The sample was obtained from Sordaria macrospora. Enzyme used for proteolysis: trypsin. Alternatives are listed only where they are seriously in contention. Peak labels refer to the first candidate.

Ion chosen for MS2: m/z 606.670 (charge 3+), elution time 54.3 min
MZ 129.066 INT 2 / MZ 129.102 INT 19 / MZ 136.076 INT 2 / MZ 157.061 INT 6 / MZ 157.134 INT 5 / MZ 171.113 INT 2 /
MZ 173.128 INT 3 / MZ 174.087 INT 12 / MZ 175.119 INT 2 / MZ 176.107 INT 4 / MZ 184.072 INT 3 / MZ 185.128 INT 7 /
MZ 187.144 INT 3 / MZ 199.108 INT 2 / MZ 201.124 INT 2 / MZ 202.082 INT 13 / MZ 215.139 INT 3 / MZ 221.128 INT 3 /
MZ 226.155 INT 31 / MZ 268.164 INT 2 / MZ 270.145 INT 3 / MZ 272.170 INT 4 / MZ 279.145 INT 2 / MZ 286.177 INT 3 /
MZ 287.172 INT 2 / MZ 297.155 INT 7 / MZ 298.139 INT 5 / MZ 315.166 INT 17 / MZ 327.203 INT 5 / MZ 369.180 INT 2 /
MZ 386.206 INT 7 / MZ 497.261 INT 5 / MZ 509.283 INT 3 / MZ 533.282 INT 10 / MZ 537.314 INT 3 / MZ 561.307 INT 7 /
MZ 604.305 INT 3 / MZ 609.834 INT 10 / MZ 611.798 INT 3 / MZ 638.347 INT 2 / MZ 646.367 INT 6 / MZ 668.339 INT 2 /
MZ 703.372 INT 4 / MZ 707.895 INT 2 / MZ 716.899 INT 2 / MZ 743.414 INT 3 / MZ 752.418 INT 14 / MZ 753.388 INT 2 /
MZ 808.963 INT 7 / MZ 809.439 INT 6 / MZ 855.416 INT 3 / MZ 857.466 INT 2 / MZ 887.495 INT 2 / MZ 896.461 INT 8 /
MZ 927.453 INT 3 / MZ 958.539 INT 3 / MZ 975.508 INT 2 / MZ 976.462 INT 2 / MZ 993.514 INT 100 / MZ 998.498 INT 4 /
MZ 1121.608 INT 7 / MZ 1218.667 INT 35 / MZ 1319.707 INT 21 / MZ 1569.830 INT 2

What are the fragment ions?
175.119,y1 +R
272.170,y2 +P
533.282,y4 +FN
646.367,y5 +L
896.461,y7 +SY
993.514,y8 +P
497.261,y8++
1121.608,y9 +K
561.307,y9++
1218.667,y10 +P
609.834,y10++
1319.707,y11 +T
752.418,y13++ +AI
808.963,y14++ +L
202.082,b2 +NS
315.166,b3 +L
386.206,b4 +A
716.899,b13++
975.508,y8-H2O
743.414,y13-H2O++
184.072,b2-H2O
297.155,b3-H2O
298.139,b3-NH3
369.180,b4-NH3
707.895,b13-H2O++
174.087,a2
287.172,a3
157.134,internal LA-CO
171.113,internal TP-CO
173.128,internal SL-CO
185.128,internal LA
187.144,internal IT-CO
199.108,internal TP
201.124,internal SL
215.139,internal IT
226.155,internal PK
268.164,internal AIT-H2O
286.177,internal AIT
327.203,internal TPK
136.076,Imm-Y

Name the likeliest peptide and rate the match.
NSLAITPKPSYLFNPR
Confidence: secure
Likely interfering peptide: FTGQLGNAAAALVGDREK [z=3] - b6 604.305, y6 703.372, y8 887.495, y16 1569.830